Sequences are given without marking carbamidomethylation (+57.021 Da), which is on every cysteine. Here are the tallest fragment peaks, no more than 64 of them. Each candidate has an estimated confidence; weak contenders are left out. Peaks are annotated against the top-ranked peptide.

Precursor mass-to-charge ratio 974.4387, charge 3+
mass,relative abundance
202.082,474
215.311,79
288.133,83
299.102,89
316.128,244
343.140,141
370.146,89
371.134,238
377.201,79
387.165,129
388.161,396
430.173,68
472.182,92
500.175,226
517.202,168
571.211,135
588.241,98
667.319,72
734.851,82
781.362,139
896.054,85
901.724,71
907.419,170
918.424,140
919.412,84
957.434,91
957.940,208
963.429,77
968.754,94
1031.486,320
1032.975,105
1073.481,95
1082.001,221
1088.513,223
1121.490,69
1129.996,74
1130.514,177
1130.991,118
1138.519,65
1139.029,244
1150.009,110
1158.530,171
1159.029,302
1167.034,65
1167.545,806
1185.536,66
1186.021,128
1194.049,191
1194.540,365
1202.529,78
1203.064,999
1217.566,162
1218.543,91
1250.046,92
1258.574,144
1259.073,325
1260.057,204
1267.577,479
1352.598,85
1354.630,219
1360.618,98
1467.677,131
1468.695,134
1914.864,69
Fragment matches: b2 = 202.082; int. WE-CO = 288.133; int. WE = 316.128; b3-H2O = 370.146; b3-NH3 = 371.134; y3 = 377.201; int. WEA = 387.165; b3 = 388.161; int. NWE = 430.173; b4-NH3 = 500.175; b4 = 517.202; b5-NH3 = 571.211; b5 = 588.241; y5 = 667.319; y6 = 781.362; y15++ = 907.419; y7 = 918.424; y16++ = 957.940; p-NH3+++ = 968.754; y8 = 1031.486; y18-NH3++ = 1073.481; y18++ = 1082.001; y9 = 1088.513; y19-NH3++ = 1130.514; y19++ = 1139.029; y20-H2O++ = 1158.530; y20-NH3++ = 1159.029; y20++ = 1167.545; y21-H2O++ = 1194.049; y21-NH3++ = 1194.540; y21++ = 1203.064; y10 = 1217.566; y22-H2O++ = 1258.574; y22-NH3++ = 1259.073; y22++ = 1267.577; y11 = 1354.630; y23++ = 1360.618; y16 = 1914.864
Possible peptides: {"SNWEAGNTFTCSVLHEGLHNHH[Oxidation]TEK": 0.35, "SNWEAGNTFTCSVLHEGLHNH[Oxidation]HTEK": 0.35, "other": 0.30}
Observed mass: 2920.294 Da

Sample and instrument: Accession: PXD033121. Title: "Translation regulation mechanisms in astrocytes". The sample derives from Mus musculus. The protease used was trypsin. Acquired on Q Exactive HF with HCD.